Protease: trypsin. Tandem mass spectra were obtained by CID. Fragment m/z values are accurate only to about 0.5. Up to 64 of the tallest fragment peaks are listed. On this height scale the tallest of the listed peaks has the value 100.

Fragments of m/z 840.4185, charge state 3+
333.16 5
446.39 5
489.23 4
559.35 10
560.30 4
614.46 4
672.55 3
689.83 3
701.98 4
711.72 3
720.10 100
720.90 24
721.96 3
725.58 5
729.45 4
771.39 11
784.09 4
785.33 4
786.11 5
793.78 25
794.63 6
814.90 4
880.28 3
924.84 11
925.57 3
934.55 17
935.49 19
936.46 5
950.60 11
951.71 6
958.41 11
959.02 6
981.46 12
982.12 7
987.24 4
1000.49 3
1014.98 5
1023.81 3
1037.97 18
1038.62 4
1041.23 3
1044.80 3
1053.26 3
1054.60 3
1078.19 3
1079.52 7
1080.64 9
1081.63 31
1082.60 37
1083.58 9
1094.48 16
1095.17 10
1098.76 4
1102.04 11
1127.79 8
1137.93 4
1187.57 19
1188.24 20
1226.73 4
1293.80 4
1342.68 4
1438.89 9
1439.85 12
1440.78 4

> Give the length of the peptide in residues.
The peptide is 20 residues long.

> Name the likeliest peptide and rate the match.
KGDVEEIYFPDFEDYILLWK
Confidence in the match: near certain

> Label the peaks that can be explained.
333.16 is y2+; 446.39 is y3+; 559.35 is y4+; 560.30 is y4+ iso1; 672.55 is y5+; 720.10 is y11++; 771.39 is b7+; 793.78 is y12++; 924.84 is b15++; 934.55 is b8+; 950.60 is y7+; 951.71 is y7+ iso1; 1037.97 is b17++; 1079.52 is y8+; 1081.63 is b9+; 1094.48 is b18++; 1226.73 is y9+; 1293.80 is b11+; 1438.89 is y11+